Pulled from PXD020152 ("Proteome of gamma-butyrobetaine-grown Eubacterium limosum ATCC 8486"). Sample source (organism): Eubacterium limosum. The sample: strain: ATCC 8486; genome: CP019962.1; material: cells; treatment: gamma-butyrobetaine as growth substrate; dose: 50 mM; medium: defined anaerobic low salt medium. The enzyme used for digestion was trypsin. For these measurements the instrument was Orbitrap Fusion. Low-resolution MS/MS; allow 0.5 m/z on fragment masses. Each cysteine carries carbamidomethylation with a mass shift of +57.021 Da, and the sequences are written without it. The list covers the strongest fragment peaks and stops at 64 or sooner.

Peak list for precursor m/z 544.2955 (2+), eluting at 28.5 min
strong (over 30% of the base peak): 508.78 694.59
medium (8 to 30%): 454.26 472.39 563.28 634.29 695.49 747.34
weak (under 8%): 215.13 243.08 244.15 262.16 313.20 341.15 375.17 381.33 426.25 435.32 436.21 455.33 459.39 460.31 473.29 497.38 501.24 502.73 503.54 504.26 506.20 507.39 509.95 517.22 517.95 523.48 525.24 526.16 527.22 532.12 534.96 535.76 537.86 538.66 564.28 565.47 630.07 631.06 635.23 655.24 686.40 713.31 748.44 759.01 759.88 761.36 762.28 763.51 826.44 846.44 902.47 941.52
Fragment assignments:
313.20 a4
341.15 b4
426.25 a5
454.26 b5
455.33 b5 isotope
472.39 y9(2+)
506.20 y4
507.39 b6-H2O
525.24 b6
563.28 y5
634.29 y6
635.23 y6 isotope
713.31 b8
747.34 y7
748.44 y7 isotope
Match: SGPVIAGMLDK (99%)
Mods: none; Intensity explained: 28%; Measured neutral mass: 1086.576 Da